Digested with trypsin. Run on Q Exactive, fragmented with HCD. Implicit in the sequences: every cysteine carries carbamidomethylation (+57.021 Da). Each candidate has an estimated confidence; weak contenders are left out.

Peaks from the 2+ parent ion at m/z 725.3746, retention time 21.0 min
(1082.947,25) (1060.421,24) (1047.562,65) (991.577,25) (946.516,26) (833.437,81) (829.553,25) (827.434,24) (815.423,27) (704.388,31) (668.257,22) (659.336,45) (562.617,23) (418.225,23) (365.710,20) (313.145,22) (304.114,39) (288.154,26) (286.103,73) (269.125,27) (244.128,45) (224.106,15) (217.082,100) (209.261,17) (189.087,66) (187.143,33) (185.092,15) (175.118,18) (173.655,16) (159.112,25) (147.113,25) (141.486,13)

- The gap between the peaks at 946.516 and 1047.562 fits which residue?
  The observed gap, 101.046, agrees with the residue mass of threonine (T), 101.048.

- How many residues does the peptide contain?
  14 residues in total.

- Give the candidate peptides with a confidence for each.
  SESVTIEASKDGVK 0.99

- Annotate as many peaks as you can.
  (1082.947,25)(none) (1060.421,24)(none) (1047.562,65)(y10) (991.577,25)(none) (946.516,26)(y9) (833.437,81)(y8) (829.553,25)(none) (827.434,24)(none) (815.423,27)(y8-H2O) (704.388,31)(y7) (668.257,22)(none) (659.336,45)(none) (562.617,23)(none) (418.225,23)(y4) (365.710,20)(none) (313.145,22)(none) (304.114,39)(b3) (288.154,26)(SVT internal) (286.103,73)(b3-H2O) (269.125,27)(none) (244.128,45)(KD internal) (224.106,15)(none) (217.082,100)(b2) (209.261,17)(none) (189.087,66)(a2) (187.143,33)(none) (185.092,15)(none) (175.118,18)(none) (173.655,16)(none) (159.112,25)(none) (147.113,25)(y1) (141.486,13)(none)

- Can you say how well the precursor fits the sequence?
  Since the calculated m/z is 725.3752, the error works out to -0.8 ppm.

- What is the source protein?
  DNA sliding clamp PCNA (MMYC01_204287, A0A175W3Y5), residues 155 to 168.